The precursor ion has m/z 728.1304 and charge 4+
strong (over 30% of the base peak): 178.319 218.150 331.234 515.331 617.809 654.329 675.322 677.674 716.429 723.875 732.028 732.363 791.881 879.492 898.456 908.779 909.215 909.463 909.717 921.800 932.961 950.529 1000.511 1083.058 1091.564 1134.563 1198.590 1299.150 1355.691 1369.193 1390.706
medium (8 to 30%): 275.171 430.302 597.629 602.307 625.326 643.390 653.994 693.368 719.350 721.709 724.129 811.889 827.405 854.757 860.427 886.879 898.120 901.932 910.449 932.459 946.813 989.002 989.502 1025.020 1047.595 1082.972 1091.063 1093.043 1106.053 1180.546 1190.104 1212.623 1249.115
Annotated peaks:
- y2 +AK, 218.15
- y3 +L, 331.23
- y4 +V, 430.30
- y7 +GQT, 716.43
- y8 +Y, 879.49
- y9 +A, 950.53
- z5, 515.33
- z6 +Q, 643.39
- z10, 1047.60
- z23++, 1190.10
- z26++ +NPF, 1369.19
- b18+++, 653.99
- b19+++ +A, 677.67
- b20+++ +Y, 732.03
- b23+++ +GQT, 827.41
- b24+++ +V, 860.43
- b25+++ +L, 898.12
- b26+++ +A, 921.80
- c8, 1000.51
- c10++ +SF, 617.81
- c11++ +D, 675.32
- c14++ +TAT, 811.89
- c17++ +LAG, 932.46
- c18++ +L, 989.00
- c20++ +AY, 1106.05
- c21++ +G, 1134.56
- c22++ +Q, 1198.59
- c23++ +T, 1249.12
- c26++ +VLA, 1390.71
- b6-NH3, 732.36
- prec-NH3++++, 723.88
- b18+++ isotope, 654.33
- prec-NH3++++ isotope, 724.13
- b25+++ isotope, 898.46
- c17++ isotope, 932.96
- c18++ isotope, 989.50
Call: RNPFHPFSSFDTATLAGLAYGQTVLAK
Probability: 0.99
Could also be: n/a
Molecular formula: C134H201N35O38 | Calculated mass: 2908.4872 Da | Precursor error: +1.8 ppm | Bonds covered: 16 of 26 | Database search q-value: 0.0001 | Precursor neutral mass: 2908.492 Da | Residues the ladder does not order: N2-F4, H5-S8, S9-F10, T12-T14, L15-G17

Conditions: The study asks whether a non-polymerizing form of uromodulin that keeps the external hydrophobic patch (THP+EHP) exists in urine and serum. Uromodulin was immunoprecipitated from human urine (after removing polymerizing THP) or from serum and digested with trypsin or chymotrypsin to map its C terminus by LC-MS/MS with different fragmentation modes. Experimental condition: organism: Homo sapiens; method: Orbitrap Fusion Lumos, trypsin digest, EThcD. The protein sample was treated with trypsin for digestion. Ions fragmented via EThcD.